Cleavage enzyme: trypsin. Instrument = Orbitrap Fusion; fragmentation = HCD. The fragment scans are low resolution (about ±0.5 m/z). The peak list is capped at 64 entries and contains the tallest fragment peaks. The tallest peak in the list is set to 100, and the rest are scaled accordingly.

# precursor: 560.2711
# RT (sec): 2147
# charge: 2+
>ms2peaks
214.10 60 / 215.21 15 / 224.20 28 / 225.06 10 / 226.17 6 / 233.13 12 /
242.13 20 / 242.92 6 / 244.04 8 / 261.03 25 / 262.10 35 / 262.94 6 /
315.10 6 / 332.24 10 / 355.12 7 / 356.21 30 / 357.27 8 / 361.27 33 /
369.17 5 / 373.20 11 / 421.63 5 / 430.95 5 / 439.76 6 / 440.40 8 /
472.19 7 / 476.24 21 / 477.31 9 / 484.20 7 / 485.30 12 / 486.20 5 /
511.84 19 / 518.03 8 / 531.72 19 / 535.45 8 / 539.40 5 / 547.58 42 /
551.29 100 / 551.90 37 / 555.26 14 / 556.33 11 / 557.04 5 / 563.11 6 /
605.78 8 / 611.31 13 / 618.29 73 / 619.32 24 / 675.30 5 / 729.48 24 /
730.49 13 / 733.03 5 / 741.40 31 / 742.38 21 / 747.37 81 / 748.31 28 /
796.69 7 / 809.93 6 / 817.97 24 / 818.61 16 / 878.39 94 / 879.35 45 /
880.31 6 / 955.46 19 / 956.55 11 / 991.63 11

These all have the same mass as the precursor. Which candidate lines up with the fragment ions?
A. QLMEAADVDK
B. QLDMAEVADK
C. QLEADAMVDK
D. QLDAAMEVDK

Option: A; peptide: QLMEAADVDK. b and y ion matches: 11 for A, 6 for B, 8 for C and 7 for D.

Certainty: confident
Peaks accounted for:
214.10	a2
224.20	b2-H2O
242.13	b2
262.10	y2
355.12	b3-H2O
356.21	b3-NH3
357.27	b3-NH3 M+1
361.27	y3
373.20	b3
439.76	y8^2+
476.24	y4
477.31	y4 M+1
484.20	b4-H2O
485.30	b4-NH3
486.20	b4-NH3 M+1
551.29	p-H2O^2+
555.26	b5-H2O
618.29	y6
619.32	y6 M+1
741.40	b7-H2O
747.37	y7
748.31	y7 M+1
878.39	y8
879.35	y8 M+1
955.46	b9-H2O
956.55	b9-H2O M+1